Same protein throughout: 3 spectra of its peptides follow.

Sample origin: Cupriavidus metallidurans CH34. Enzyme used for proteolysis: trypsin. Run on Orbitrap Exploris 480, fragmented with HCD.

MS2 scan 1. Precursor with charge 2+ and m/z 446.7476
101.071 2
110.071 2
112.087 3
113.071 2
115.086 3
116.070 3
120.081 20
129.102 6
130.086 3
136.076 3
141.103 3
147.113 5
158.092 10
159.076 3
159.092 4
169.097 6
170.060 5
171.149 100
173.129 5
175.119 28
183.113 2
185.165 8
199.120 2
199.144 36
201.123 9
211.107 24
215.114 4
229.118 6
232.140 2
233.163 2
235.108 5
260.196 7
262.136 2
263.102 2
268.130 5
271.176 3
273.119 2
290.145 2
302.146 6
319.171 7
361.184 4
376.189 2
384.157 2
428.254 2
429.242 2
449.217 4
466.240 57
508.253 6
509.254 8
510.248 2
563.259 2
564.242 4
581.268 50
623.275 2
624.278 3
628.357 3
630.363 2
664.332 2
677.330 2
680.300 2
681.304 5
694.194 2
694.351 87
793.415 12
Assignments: 175.12 -> y1, 232.14 -> y2, 319.17 -> y3, 466.24 -> y4, 581.27 -> y5, 694.35 -> y6, 793.42 -> y7, 199.14 -> b2, 158.09 -> y1-NH3, 215.11 -> y2-NH3, 302.15 -> y3-NH3, 449.22 -> y4-NH3, 563.26 -> y5-H2O, 564.24 -> y5-NH3, 677.33 -> y6-NH3, 171.15 -> a2, 201.12 -> internal ID-CO, 229.12 -> internal ID, 235.11 -> internal FS, 263.10 -> internal DF, 376.19 -> internal IDF, 112.09 -> R-NH3 immonium, 120.08 -> F immonium
Assignment: VVIDFSGR - 0.99

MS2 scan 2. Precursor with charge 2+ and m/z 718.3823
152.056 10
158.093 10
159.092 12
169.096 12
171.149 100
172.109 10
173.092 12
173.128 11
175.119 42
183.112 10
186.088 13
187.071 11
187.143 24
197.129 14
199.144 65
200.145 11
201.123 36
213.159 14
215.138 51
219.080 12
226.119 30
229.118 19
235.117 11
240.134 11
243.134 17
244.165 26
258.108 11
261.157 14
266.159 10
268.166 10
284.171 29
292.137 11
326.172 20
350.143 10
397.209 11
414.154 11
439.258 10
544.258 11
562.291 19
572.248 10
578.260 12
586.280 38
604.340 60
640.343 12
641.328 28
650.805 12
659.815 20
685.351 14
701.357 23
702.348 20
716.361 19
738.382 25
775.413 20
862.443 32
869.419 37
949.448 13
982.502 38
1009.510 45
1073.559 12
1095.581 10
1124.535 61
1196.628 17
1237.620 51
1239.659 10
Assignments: 562.29 -> y5, 775.41 -> y7, 862.44 -> y8, 1009.51 -> y9, 1124.54 -> y10, 1237.62 -> y11, 199.14 -> b2, 701.36 -> y6-NH3, 171.15 -> a2, 268.17 -> internal PGL, 397.21 -> internal PGLE
Assignment: VVIDFSGRPGLEF - 0.99

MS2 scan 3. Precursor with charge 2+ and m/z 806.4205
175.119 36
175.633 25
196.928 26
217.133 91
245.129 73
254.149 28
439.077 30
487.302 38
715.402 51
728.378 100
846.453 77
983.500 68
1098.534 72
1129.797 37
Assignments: 175.12 -> y1, 487.30 -> y4, 715.40 -> y6, 846.45 -> y7, 983.50 -> y8, 1098.53 -> y9, 728.38 -> y12^2+, 254.15 -> b3, 217.13 -> internal PF-CO, 245.13 -> internal PF
Assignment: GVPFLDHMLDQIAR - 0.99

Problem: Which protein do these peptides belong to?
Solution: Imidazoleglycerol-phosphate dehydratase (hisB, Q1LIA8).

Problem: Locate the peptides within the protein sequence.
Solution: GVPFLDHMLDQIAR (32-45), VVIDFSGR (105-112), VVIDFSGRPGLEF (105-117).

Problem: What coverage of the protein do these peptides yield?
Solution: 27 of 195 amino acid residues (14%).